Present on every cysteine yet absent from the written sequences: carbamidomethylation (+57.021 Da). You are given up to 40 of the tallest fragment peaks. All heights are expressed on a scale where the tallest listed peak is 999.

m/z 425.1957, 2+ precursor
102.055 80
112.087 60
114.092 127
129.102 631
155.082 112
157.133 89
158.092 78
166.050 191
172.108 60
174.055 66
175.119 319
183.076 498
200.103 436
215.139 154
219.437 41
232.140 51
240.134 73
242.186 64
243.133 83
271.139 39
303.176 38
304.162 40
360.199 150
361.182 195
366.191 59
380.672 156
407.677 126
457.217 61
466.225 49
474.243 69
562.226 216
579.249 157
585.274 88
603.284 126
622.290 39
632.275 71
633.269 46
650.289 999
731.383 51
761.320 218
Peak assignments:
175.119: y1 +R
304.162: y2 +E
361.182: y3 +G
579.249: y4 +W[Dioxidation]
650.289: y5 +A
200.103: b2 +AQ
271.139: b3 +A
158.092: y1-NH3
562.226: y4-NH3
632.275: y5-H2O
761.320: y6-NH3
380.672: y6-H2O 2+
183.076: b2-NH3
172.108: a2
102.055: immonium E
112.087: immonium R-NH3
ID: AQAW[Dioxidation]GER [highly likely]
Modifications: dioxidation on W4
Chemical formula: C35H52N12O13
Calculated monoisotopic mass: 848.3777 Da
Precursor mass error: -1.0 ppm
Matched intensity: 58%
Bond coverage: 5 of 6
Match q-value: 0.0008
From protein: Apolipoprotein E (APOE, P02649)
Observed mass: 848.377 Da

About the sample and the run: The sample was obtained from Homo sapiens. Protease: trypsin. Data were collected on Q Exactive.